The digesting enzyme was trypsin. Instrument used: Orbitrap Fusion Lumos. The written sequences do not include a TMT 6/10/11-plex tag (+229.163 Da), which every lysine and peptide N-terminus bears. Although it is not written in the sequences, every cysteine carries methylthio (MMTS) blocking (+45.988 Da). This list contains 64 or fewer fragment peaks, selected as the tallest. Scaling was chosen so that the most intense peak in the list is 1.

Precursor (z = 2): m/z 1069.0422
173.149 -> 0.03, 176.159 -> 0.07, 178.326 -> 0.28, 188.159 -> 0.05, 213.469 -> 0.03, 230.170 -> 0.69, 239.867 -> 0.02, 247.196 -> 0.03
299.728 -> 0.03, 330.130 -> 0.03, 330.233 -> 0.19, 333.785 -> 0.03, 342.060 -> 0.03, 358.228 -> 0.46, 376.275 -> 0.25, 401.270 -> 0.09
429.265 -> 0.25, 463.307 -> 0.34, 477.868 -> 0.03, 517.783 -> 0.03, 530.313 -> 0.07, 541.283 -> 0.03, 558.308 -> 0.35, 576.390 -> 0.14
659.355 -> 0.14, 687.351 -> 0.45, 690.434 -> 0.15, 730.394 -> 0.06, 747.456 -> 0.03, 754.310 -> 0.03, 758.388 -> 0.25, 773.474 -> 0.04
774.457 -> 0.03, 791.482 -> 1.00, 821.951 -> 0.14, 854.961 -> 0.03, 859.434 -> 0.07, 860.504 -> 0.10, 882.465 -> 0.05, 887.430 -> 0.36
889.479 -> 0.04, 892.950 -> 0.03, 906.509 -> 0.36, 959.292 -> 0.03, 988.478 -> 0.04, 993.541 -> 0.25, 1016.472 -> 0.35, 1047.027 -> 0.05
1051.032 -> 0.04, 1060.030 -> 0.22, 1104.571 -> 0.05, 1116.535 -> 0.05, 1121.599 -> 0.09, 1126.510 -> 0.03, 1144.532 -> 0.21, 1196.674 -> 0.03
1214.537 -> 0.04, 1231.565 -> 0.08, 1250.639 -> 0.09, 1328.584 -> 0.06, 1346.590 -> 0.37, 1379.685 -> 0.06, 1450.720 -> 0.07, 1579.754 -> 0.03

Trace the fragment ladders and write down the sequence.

Precursor neutral mass is 2136.070 Da (m/z 1069.0422, charge state 2+).

y series (read from the C-terminus; start 19.018, water plus a proton):
y1 376.275: +357.257 = K(+229.16)
y2 463.307: +87.032 = S
y3 576.390: +113.083 = L/I
y4 690.434: +114.044 = N
y5 791.482: +101.048 = T
y6 906.509: +115.027 = possibly D
y7 993.541: +87.032 = S
y8 1121.599: +128.058 = Q
y9 1250.639: +129.040 = E
y10 1379.685: +129.046 = E
y11 1450.720: +71.035 = A
y12 1579.754: +129.034 = E
Between the last y ion and the whole peptide (MH+): 557.32 = residues not identified by this step

b series from the N-terminal end, starting value H+ (1.007):
b1 358.228: +357.221 = Q with the terminal +229.16
b2 429.265: +71.037 = A
b3 558.308: +129.043 = E
b4 687.351: +129.043 = E
b5 758.388: +71.037 = A
b6 887.430: +129.042 = E
b7 1016.472: +129.042 = E
b8 1144.532: +128.060 = Q
b9 1231.565: +87.033 = S
b10 1346.590: +115.025 = possibly D

Putting the steps together: QAEEAEEQS<gap 115.025>TNLSK. This is not a full sequence. Leu and Ile weigh the same, so both are written L.

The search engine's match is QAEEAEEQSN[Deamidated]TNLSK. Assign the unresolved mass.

Gap 115.025 -> N[Deamidated] (115.027)
Total: 2136.059 Da calculated, 2136.070 Da from the precursor.

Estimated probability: 99%
Fragment annotation: 230.170 cleaved tag, 330.130 internal AEE, 330.233 a1, 358.228 b1, 376.275 y1, 401.270 a2, 429.265 b2, 463.307 y2, 530.313 a3, 541.283 b3-NH3, 558.308 b3, 576.390 y3, 659.355 a4, 687.351 b4, 690.434 y4, 730.394 a5, 758.388 b5, 773.474 y5-H2O, 774.457 y5-NH3, 791.482 y5, 859.434 a6, 887.430 b6, 889.479 y6-NH3, 906.509 y6, 988.478 a7, 993.541 y7, 1016.472 b7, 1060.030 prec-H2O(2+), 1104.571 y8-NH3, 1116.535 a8, 1121.599 y8, 1126.510 b8-H2O, 1144.532 b8, 1214.537 b9-NH3, 1231.565 b9, 1250.639 y9, 1328.584 b10-H2O, 1346.590 b10, 1379.685 y10, 1450.720 y11, 1579.754 y12